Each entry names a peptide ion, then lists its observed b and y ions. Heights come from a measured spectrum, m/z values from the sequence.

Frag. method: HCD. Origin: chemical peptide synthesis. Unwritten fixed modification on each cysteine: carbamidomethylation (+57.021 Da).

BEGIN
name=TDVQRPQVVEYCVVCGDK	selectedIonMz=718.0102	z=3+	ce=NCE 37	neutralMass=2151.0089
| m/z (Th) | Relative intensity | ion |
| :-: | :-: | :-: |
| 147.1128 | 303 | y1 |
| 217.0819 | 647 | b2 |
| 262.1397 | 133 | y2 |
| 319.1612 | 376 | y3 |
| 413.2143 | 253 | b7++ |
| 462.7485 | 241 | b8++ |
| 479.1919 | 1000 | y4 |
| 512.2827 | 87 | b9++ |
| 578.2603 | 632 | y5 |
| 600.3100 | 174 | b5 |
| 677.3287 | 267 | y6 |
| 825.4213 | 503 | b7 |
| 837.3593 | 325 | y7 |
| 918.9402 | 88 | y15++ |
| 924.4897 | 383 | b8 |
| 1000.4227 | 175 | y8 |
| 1023.5582 | 208 | b9 |
| 1129.4652 | 187 | y9 |
| 1152.6007 | 224 | b10 |
END

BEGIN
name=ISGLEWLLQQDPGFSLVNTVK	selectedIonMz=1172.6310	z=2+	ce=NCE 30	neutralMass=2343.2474
| m/z (Th) | Relative intensity | ion |
| :-: | :-: | :-: |
| 147.1128 | 68 | y1 |
| 201.1234 | 43 | b2 |
| 246.1812 | 61 | y2 |
| 258.1448 | 144 | b3 |
| 347.2289 | 73 | y3 |
| 371.2289 | 57 | b4 |
| 461.2718 | 277 | y4 |
| 500.2715 | 123 | b5 |
| 531.3031 | 10 | y10++ |
| 560.3402 | 159 | y5 |
| 673.4243 | 77 | y6 |
| 686.3508 | 406 | b6 |
| 760.4564 | 164 | y7 |
| 799.4349 | 318 | b7 |
| 907.5247 | 44 | y8 |
| 912.5189 | 80 | b8 |
| 964.5462 | 56 | y9 |
| 1040.5775 | 47 | b9 |
| 1061.5990 | 1000 | y10 |
| 1168.6361 | 27 | b10 |
| 1176.6259 | 186 | y11 |
| 1283.6631 | 10 | b11 |
| 1304.6844 | 98 | y12 |
| 1432.7430 | 111 | y13 |
| 1545.8271 | 134 | y14 |
| 1658.9113 | 38 | y15 |
END

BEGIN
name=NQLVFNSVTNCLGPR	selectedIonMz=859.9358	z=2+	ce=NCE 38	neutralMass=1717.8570
| m/z (Th) | Relative intensity | ion |
| :-: | :-: | :-: |
| 175.1190 | 302 | y1 |
| 243.1088 | 1000 | b2 |
| 272.1717 | 60 | y2 |
| 329.1932 | 59 | y3 |
| 356.1928 | 582 | b3 |
| 716.3508 | 57 | y6 |
| 817.3985 | 242 | y7 |
| 916.4669 | 49 | y8 |
| 1003.4990 | 235 | y9 |
| 1117.5419 | 291 | y10 |
| 1264.6102 | 499 | y11 |
| 1363.6787 | 254 | y12 |
| 1476.7628 | 55 | y13 |
END

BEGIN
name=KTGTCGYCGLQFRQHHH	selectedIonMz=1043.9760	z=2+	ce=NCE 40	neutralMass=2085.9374
| m/z (Th) | Relative intensity | ion |
| :-: | :-: | :-: |
| 156.0768 | 1000 | y1 |
| 293.1357 | 209 | y2 |
| 430.1946 | 79 | y3 |
| 714.3542 | 73 | y5 |
| 861.4227 | 124 | y6 |
| 897.9117 | 71 | b15++ |
| 966.4412 | 90 | b16++ |
| 989.4813 | 77 | y7 |
| 1159.5868 | 141 | y9 |
| 1319.6174 | 82 | y10 |
END

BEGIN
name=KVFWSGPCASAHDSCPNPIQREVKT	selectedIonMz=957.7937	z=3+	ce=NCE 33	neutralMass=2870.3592
| m/z (Th) | Relative intensity | ion |
| :-: | :-: | :-: |
| 228.1707 | 364 | b2 |
| 248.1605 | 286 | y2 |
| 375.2391 | 360 | b3 |
| 485.7876 | 122 | y8++ |
| 561.3184 | 262 | b4 |
| 632.3726 | 337 | y5 |
| 648.3504 | 143 | b5 |
| 705.3719 | 119 | b6 |
| 722.3273 | 320 | b13++ |
| 760.4312 | 213 | y6 |
| 845.8587 | 135 | b15++ |
| 919.9443 | 144 | y16++ |
| 970.5680 | 925 | y8 |
| 1084.0046 | 346 | y19++ |
| 1112.5153 | 742 | y20++ |
| 1156.0314 | 1000 | y21++ |
| 1181.6637 | 896 | y10 |
| 1191.5615 | 175 | b11 |
| 1249.0710 | 331 | y22++ |
| 1322.6052 | 335 | y23++ |
| 1372.1394 | 156 | y24++ |
| 1428.7263 | 376 | y12 |
END

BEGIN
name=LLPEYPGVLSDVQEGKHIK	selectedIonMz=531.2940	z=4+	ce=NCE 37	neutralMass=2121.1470
| m/z (Th) | Relative intensity | ion |
| :-: | :-: | :-: |
| 147.1128 | 477 | y1 |
| 227.1754 | 513 | b2 |
| 260.1969 | 342 | y2 |
| 291.6897 | 36 | y5++ |
| 324.2282 | 38 | b3 |
| 397.2558 | 614 | y3 |
| 420.2403 | 90 | y7++ |
| 453.2708 | 52 | b4 |
| 469.7745 | 367 | y8++ |
| 502.9473 | 106 | y14+++ |
| 525.3508 | 81 | y4 |
| 527.2880 | 260 | y9++ |
| 557.3018 | 41 | y15+++ |
| 570.8040 | 1000 | y10++ |
| 582.3722 | 580 | y5 |
| 616.3341 | 264 | b5 |
| 627.3461 | 520 | y11++ |
| 676.8802 | 67 | y12++ |
| 705.3910 | 142 | y13++ |
| 711.4148 | 686 | y6 |
| 753.9174 | 452 | y14++ |
| 770.4083 | 163 | b7 |
| 835.4490 | 116 | y15++ |
| 839.4734 | 490 | y7 |
| 869.4767 | 61 | b8 |
| 938.5418 | 326 | y8 |
| 1053.5687 | 213 | y9 |
| 1140.6007 | 433 | y10 |
| 1253.6848 | 206 | y11 |
| 1352.7533 | 34 | y12 |
| 1409.7747 | 46 | y13 |
END

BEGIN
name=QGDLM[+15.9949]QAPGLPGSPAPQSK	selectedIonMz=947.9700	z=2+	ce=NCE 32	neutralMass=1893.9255
| m/z (Th) | Relative intensity | ion |
| :-: | :-: | :-: |
| 186.0873 | 8 | b2 |
| 234.1448 | 45 | y2 |
| 301.1143 | 66 | b3 |
| 362.2034 | 9 | y3 |
| 414.1983 | 32 | b4 |
| 459.2562 | 459 | y4 |
| 491.2718 | 8 | y10++ |
| 530.2933 | 31 | y5 |
| 561.2337 | 91 | b5 |
| 627.3461 | 325 | y6 |
| 689.2923 | 28 | b6 |
| 714.3781 | 61 | y7 |
| 760.3294 | 90 | b7 |
| 771.3995 | 36 | y8 |
| 868.4523 | 864 | y9 |
| 914.4036 | 9 | b9 |
| 981.5364 | 63 | y10 |
| 1027.4877 | 54 | b10 |
| 1038.5579 | 66 | y11 |
| 1135.6106 | 1000 | y12 |
| 1206.6477 | 174 | y13 |
| 1268.5940 | 8 | b13 |
| 1334.7063 | 46 | y14 |
| 1481.7417 | 24 | y15 |
END